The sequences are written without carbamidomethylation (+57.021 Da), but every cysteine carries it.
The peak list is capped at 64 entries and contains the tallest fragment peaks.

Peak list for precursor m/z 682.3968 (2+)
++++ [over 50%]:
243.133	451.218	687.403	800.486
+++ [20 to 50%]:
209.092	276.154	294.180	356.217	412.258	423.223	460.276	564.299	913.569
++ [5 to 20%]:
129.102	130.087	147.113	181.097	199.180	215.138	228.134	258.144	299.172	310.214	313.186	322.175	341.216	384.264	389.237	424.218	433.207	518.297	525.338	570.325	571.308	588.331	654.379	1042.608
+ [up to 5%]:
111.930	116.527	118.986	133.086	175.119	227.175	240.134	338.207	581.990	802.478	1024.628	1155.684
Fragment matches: {"147.113": "y1 +K", "276.154": "y2 +E", "389.237": "y3 +I", "460.276": "y4 +A", "588.331": "y5 +Q", "687.403": "y6 +V", "800.486": "y7 +I", "913.569": "y8 +L", "1042.608": "y9 +E", "1155.684": "y10 +L", "209.092": "b2 +(-17.03)-QP", "322.175": "b3 +L", "451.218": "b4 +E", "564.299": "b5 +L", "129.102": "y1-H2O", "130.087": "y1-NH3", "258.144": "y2-H2O", "570.325": "y5-H2O", "571.308": "y5-NH3", "433.207": "b4-H2O", "181.097": "a2", "294.180": "a3", "423.223": "a4", "199.180": "internal-LI-CO", "215.138": "internal-LE-CO", "227.175": "internal-LI", "228.134": "internal-VQ", "243.133": "internal-LE", "299.172": "internal-VQA", "313.186": "internal-QAI", "338.207": "internal-LEL-H2O", "341.216": "internal-IVQ", "356.217": "internal-LEL"}
Matches:
  (-17.03)-QPLELIVQAIEK, probability 99%
Error: +2.3 ppm | Bond coverage: 10 of 11 | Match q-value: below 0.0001 | Stretches of unproven order: Q1-P2

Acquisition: Proteolysis was carried out with trypsin. Mass spectrometer: Q Exactive. Fragmentation method: HCD.